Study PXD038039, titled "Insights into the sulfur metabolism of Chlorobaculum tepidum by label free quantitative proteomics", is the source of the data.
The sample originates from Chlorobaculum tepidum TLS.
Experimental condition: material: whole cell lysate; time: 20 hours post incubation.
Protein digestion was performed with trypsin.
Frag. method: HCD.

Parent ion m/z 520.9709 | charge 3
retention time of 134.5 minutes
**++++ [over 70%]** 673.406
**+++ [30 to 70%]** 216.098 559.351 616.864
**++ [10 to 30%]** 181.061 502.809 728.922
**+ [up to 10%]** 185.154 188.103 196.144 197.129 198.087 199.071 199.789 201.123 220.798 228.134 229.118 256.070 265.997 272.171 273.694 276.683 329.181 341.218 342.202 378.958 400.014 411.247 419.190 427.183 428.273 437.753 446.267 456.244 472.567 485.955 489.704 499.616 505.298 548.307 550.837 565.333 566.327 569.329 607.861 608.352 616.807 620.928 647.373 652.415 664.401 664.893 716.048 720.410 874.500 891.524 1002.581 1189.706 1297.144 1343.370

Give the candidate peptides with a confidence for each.
SQLDLLNIVHRPR
Match confidence: 0.99

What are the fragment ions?
673.406 [y11++], 616.864 [y10++], 216.098 [b2], 559.351 [y9++], 502.809 [y8++], 728.922 [y12-NH3++], 446.267 [y7++], 664.893 [y11-NH3++], 565.333 [y4], 874.500 [y7-NH3], 548.307 [y4-NH3], 229.118 [int(LD)], 647.373 [y5-NH3], 272.171 [y2], 608.352 [y10-NH3++], 891.524 [y7], 342.202 [int(LDL)], 199.071 [b2-NH3], 664.401 [y5], 428.273 [y3], 437.753 [y7-NH3++], 550.837 [y9-NH3++], 201.123 [int(LD-CO)], 411.247 [y3-NH3], 228.134 [int(LN)], 188.103 [a2], 341.218 [int(LLN)], 607.861 [y10-H2O++], 329.181 [b3], 456.244 [int(DLLN)], 198.087 [b2-H2O], 427.183 [b4-NH3]

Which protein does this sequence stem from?
Delta-aminolevulinic acid dehydratase (hemB, Q8KCJ0), residues 2 to 14.

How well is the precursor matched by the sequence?
Calculated m/z 520.9705 implies an error of +0.8 ppm.

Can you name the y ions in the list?
y2, y3, y4, y5, y7, y8, y9, y10 and y11.